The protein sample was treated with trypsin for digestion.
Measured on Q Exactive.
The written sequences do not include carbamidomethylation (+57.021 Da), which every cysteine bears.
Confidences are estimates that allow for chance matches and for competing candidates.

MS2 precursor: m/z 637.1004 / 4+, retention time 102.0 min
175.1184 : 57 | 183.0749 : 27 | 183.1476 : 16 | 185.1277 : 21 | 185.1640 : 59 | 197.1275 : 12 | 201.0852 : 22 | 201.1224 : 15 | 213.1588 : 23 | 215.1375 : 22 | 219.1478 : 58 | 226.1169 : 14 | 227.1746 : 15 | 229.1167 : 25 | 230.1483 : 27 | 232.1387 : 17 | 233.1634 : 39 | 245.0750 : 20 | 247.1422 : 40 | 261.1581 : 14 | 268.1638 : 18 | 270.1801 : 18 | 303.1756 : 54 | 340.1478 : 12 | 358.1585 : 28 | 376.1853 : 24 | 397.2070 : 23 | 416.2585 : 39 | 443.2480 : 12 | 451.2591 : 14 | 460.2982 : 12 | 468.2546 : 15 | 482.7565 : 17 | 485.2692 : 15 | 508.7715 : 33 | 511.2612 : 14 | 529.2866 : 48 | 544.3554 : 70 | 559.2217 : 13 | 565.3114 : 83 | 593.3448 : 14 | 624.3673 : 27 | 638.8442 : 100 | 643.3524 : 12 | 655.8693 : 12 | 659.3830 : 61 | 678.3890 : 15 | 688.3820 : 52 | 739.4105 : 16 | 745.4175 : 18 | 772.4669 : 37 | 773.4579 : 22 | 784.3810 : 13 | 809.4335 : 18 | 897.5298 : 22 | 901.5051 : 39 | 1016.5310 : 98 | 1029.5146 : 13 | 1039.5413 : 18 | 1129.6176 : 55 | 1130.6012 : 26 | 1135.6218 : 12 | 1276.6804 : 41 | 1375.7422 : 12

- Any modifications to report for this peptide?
  The answer is no.

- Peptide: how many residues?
  The peptide is 23 residues long.

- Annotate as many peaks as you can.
  175.1184 → y1
232.1387 → y2
303.1756 → y3
416.2585 → y4
544.3554 → y5
659.3830 → y6
772.4669 → y7
901.5051 → y8
451.2591 → y8(2+)
1016.5310 → y9
508.7715 → y9(2+)
1129.6176 → y10
565.3114 → y10(2+)
1276.6804 → y11
638.8442 → y11(2+)
1375.7422 → y12
688.3820 → y12(2+)
201.0852 → b2
529.2866 → b10(2+)
183.0749 → b2-H2O
397.2070 → b4-H2O
624.3673 → b6-H2O
1039.5413 → b10-H2O
185.1277 → internal-AI
185.1640 → internal-IV-CO
197.1275 → internal-IT-H2O
201.1224 → internal-VE-CO
213.1588 → internal-IV
215.1375 → internal-IT
219.1478 → internal-VF-CO
229.1167 → internal-VE
230.1483 → internal-TK
233.1634 → internal-FL-CO
245.0750 → internal-DE
247.1422 → internal-VF
261.1581 → internal-FL
270.1801 → internal-GIV
340.1478 → internal-LDE-H2O
358.1585 → internal-LDE
376.1853 → internal-FLD
485.2692 → internal-KVEQ

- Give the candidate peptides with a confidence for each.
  {"EAITKVEQTGIVFLDEIDKIAGR": "high"}